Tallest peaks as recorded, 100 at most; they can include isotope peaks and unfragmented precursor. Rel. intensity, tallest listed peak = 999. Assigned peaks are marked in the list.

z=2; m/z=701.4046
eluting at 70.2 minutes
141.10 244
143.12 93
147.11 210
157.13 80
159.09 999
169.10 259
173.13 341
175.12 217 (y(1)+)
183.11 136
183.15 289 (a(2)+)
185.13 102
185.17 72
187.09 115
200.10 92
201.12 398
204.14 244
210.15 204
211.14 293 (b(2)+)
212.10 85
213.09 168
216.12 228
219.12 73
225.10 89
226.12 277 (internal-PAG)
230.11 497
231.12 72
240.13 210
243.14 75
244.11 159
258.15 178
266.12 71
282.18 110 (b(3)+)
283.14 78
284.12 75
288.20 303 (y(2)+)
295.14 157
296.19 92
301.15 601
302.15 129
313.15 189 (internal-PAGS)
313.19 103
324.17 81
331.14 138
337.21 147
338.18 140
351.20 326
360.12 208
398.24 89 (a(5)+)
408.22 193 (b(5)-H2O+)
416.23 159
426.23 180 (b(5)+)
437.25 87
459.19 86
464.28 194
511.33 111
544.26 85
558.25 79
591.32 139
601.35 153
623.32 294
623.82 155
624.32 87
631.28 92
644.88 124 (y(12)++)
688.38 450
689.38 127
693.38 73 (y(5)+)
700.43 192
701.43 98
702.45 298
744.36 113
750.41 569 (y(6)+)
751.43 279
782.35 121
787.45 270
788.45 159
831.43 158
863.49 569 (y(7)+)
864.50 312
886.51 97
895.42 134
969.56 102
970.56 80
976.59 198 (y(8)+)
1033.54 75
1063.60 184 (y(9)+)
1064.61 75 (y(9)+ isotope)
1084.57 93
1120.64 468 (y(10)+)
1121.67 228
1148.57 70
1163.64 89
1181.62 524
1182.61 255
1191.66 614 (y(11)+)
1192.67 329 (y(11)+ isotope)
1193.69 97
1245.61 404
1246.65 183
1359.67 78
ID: LPAGSILGYLELR 90%
Mods: none | Monoisotopic mass: 1400.8028 Da | Mass error: -5.8 ppm | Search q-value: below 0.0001 | Protein match: Uncharacterized protein SPEM3 (SPEM3, A0A1B0GUW6) | Position in protein: 507-519 | Precursor neutral mass: 1400.795 Da | Stretches of unproven order: Y9-E11
Further peaks fit a co-eluting peptide: ISGWTQALPDM(+15.99)VVSHLFGK [z=3] - y(1)+ 147.11, b(2)+ 201.12, y(2)+ 204.14, b(3)+ 258.15, y(3)+ 351.20, y(4)+ 464.28, y(6)+ 688.38, y(8)+ 886.51, y(9)+ 1033.54, y(10)+ 1148.57

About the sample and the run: Derived from Homo sapiens. The study compares the proteome of whole ejaculate with the proteomes of seminal plasma and spermatozoa separated from the same ejaculate. The aim is to judge whether ejaculate can serve as a simple specimen for protein markers of male fertility. Semen came from three healthy normozoospermic fertile donors; each fraction was measured by label-free shotgun proteomics with technical replicate injections. Conditions of this sample: material: spermatozoa; clinical group: healthy normozoospermic fertile. The proteins had been digested by trypsin. Run on Q Exactive HF.